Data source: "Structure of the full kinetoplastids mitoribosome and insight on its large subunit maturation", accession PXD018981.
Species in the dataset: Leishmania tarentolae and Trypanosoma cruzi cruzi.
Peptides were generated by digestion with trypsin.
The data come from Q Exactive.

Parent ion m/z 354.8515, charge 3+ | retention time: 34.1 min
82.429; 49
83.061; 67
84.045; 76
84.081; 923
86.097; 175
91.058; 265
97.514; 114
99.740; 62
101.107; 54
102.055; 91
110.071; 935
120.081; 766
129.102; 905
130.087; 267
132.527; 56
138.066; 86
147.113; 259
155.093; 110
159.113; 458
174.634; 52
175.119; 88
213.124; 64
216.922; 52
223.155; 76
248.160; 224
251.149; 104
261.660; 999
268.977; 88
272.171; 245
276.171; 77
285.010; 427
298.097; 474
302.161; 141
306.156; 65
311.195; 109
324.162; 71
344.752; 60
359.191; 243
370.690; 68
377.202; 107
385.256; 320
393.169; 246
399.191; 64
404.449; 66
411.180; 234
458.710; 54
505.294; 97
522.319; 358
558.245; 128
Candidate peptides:
1. HC[Carbamidomethyl]LFKETK	very strong
Chemical formula: C47H75N13O13S
Calculated monoisotopic mass: 1061.5328 Da
Precursor mass error: -0.1 ppm
Explained intensity: 56%
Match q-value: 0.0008
Neutral mass: 1061.533 Da
Residues whose order the peaks leave open: H1-C2
What each peak is:
82.429; 49 unknown
83.061; 67 unknown
84.045; 76 immonium E-H2O
84.081; 923 immonium K-NH3
86.097; 175 immonium L/I
91.058; 265 unknown
97.514; 114 unknown
99.740; 62 unknown
101.107; 54 immonium K
102.055; 91 immonium E
110.071; 935 immonium H
120.081; 766 immonium F
129.102; 905 y1-H2O
130.087; 267 y1-NH3
132.527; 56 unknown
138.066; 86 unknown
147.113; 259 y1
155.093; 110 unknown
159.113; 458 unknown
174.634; 52 unknown
175.119; 88 unknown
213.124; 64 unknown
216.922; 52 unknown
223.155; 76 unknown
248.160; 224 y2
251.149; 104 unknown
261.660; 999 unknown
268.977; 88 unknown
272.171; 245 unknown
276.171; 77 unknown
285.010; 427 unknown
298.097; 474 b2
302.161; 141 unknown
306.156; 65 unknown
311.195; 109 unknown
324.162; 71 unknown
344.752; 60 unknown
359.191; 243 y3-H2O
370.690; 68 unknown
377.202; 107 y3
385.256; 320 unknown
393.169; 246 b3-H2O
399.191; 64 b6-H2O++
404.449; 66 unknown
411.180; 234 b3
458.710; 54 unknown
505.294; 97 y4
522.319; 358 unknown
558.245; 128 b4